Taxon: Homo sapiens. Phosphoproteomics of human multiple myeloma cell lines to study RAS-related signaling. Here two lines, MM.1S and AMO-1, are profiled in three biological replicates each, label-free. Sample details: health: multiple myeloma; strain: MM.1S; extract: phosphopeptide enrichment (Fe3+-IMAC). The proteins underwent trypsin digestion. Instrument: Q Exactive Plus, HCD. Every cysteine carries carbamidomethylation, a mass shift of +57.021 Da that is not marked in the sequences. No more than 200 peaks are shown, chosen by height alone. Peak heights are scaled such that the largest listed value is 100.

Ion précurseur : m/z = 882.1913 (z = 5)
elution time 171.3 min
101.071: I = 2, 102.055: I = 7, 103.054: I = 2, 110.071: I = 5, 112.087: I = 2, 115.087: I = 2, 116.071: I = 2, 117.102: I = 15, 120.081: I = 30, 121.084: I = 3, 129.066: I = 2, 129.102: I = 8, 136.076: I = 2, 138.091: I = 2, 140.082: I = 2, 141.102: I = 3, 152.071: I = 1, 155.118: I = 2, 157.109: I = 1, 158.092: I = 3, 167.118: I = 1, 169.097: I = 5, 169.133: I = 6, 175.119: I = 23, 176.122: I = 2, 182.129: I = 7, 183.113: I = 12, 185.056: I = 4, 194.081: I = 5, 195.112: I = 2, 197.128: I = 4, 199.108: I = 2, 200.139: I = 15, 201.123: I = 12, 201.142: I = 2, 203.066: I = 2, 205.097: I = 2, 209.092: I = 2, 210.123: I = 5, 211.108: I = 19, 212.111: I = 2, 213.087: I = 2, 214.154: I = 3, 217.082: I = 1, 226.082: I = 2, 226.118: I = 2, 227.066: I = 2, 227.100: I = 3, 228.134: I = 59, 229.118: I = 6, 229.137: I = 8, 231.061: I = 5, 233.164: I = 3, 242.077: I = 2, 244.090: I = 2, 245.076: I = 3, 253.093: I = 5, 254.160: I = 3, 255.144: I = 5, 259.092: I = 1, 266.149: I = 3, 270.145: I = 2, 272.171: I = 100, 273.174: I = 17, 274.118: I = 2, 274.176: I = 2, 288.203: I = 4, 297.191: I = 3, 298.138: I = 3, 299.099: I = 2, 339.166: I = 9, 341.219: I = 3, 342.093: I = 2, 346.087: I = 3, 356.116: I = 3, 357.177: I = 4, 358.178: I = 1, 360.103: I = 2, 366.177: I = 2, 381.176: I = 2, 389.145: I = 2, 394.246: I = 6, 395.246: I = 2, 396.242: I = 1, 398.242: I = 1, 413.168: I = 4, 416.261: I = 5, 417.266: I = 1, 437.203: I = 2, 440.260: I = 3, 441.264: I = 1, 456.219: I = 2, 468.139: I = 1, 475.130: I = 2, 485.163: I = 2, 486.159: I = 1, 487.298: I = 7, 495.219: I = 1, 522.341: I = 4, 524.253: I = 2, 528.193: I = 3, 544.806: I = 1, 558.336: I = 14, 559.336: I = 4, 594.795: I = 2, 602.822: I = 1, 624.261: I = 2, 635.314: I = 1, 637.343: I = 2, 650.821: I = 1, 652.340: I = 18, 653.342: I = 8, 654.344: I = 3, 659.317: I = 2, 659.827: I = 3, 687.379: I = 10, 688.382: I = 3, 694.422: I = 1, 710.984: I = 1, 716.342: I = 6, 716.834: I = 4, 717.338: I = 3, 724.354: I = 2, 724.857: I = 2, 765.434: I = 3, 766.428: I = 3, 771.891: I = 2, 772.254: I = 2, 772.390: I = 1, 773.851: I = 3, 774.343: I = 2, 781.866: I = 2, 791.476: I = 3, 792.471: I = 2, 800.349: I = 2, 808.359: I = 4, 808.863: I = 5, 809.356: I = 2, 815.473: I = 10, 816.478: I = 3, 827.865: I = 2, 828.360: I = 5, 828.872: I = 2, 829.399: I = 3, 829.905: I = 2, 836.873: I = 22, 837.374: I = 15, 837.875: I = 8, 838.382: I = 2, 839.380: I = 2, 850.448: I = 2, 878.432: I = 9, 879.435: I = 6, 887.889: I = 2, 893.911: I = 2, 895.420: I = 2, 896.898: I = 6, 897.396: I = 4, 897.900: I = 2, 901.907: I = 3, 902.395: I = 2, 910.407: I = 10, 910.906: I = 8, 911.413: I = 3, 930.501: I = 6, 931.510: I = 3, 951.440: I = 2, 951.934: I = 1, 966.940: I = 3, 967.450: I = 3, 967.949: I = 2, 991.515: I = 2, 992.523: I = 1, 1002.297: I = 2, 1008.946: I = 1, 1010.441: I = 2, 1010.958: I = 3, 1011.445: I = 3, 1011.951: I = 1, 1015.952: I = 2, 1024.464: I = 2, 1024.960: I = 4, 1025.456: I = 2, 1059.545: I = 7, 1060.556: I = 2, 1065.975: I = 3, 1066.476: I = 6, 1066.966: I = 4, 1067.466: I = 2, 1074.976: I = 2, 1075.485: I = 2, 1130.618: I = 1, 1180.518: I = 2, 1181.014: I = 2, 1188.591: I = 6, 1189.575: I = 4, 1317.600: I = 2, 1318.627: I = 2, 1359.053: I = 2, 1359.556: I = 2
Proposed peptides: {"QVEPPAKKPATPAEDDEDDDIDLFGS[+79.9663]DNEEEDKEAAQLR": "98%"}
PTMs: phosphorylation on S26
Matched intensity: 54%
Bonds covered: 16 of 38
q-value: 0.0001
Order taken from the database: Q1-V2, P4-D20, I21-S26
Peak identities:
| m/z | ion |
|---|---|
| 101.071 | a(1) |
| 102.055 | imm(E) |
| 112.087 | imm(R-NH3) |
| 120.081 | imm(F) |
| 121.084 | imm(F) iso1 |
| 141.102 | internal PA-CO |
| 157.109 | y(1)-H2O |
| 158.092 | y(1)-NH3 |
| 167.118 | internal PP-CO |
| 169.097 | internal PA |
| 175.119 | y(1) |
| 176.122 | y(1) iso1 |
| 195.112 | internal PP |
| 199.108 | internal TP |
| 200.139 | a(2) |
| 201.123 | internal VE-CO |
| 201.142 | a(2) iso1 |
| 203.066 | internal DD-CO |
| 205.097 | internal FG |
| 210.123 | b(2)-H2O |
| 211.108 | b(2)-NH3 |
| 212.111 | b(2)-NH3 iso1 |
| 217.082 | internal ED-CO |
| 226.082 | internal NE-H2O |
| 227.066 | internal ED-H2O |
| 228.134 | b(2) |
| 229.118 | internal VE |
| 229.137 | b(2) iso1 |
| 231.061 | internal DD |
| 244.090 | internal NE |
| 245.076 | internal ED |
| 259.092 | internal EE |
| 266.149 | internal PPA |
| 270.145 | internal PAT |
| 288.203 | y(2) |
| 297.191 | internal PAK |
| 298.138 | internal PAE |
| 339.166 | b(3)-H2O |
| 342.093 | internal EDD-H2O |
| 346.087 | internal DDD |
| 357.177 | b(3) |
| 358.178 | b(3) iso1 |
| 360.103 | internal EDD |
| 394.246 | internal PPAK |
| 395.246 | internal PPAK iso1 |
| 398.242 | internal KPAT |
| 413.168 | internal PAED |
| 416.261 | y(3) |
| 417.266 | y(3) iso1 |
| 437.203 | b(4)-NH3 |
| 475.130 | internal DDED |
| 487.298 | y(4) |
| 522.341 | internal PPAKK |
| 528.193 | internal PAEDD |
| 558.336 | y(5) |
| 559.336 | y(5) iso1 |
| 594.795 | y(10)^2+ |
| 659.317 | y(11)^2+ |
| 687.379 | y(6) |
| 688.382 | y(6) iso1 |
| 716.342 | y(12)^2+ |
| 771.891 | b(15)-NH3^2+ |
| 772.390 | b(15)-NH3^2+ iso1 |
| 773.851 | y(13)^2+ |
| 808.359 | y(14)-H3PO4^2+ |
| 808.863 | y(14)-H3PO4^2+ iso1 |
| 815.473 | y(7) |
| 816.478 | y(7) iso1 |
| 829.399 | b(16)-NH3^2+ |
| 829.905 | b(16)-NH3^2+ iso1 |
| 836.873 | y(15)-H3PO4^2+ |
| 837.374 | y(15)-H3PO4^2+ iso1 |
| 837.875 | y(15)-H3PO4^2+ iso2 |
| 838.382 | y(15)-H3PO4^2+ iso3 |
| 910.407 | y(16)-H3PO4^2+ |
| 910.906 | y(16)-H3PO4^2+ iso1 |
| 911.413 | y(16)-H3PO4^2+ iso2 |
| 930.501 | y(8) |
| 931.510 | y(8) iso1 |
| 951.440 | b(18)-NH3^2+ |
| 951.934 | b(18)-NH3^2+ iso1 |
| 1008.946 | b(19)-NH3^2+ |
| 1024.464 | y(18)-H3PO4^2+ |
| 1024.960 | y(18)-H3PO4^2+ iso1 |
| 1025.456 | y(18)-H3PO4^2+ iso2 |
| 1059.545 | y(9) |
| 1060.556 | y(9) iso1 |
| 1065.975 | b(20)-H2O^2+ |
| 1066.476 | b(20)-NH3^2+ |
| 1074.976 | b(20)^2+ |
| 1075.485 | b(20)^2+ iso1 |
| 1130.618 | b(11)-NH3 |
| 1180.518 | b(22)-NH3^2+ |
| 1181.014 | b(22)-NH3^2+ iso1 |
| 1188.591 | y(10) |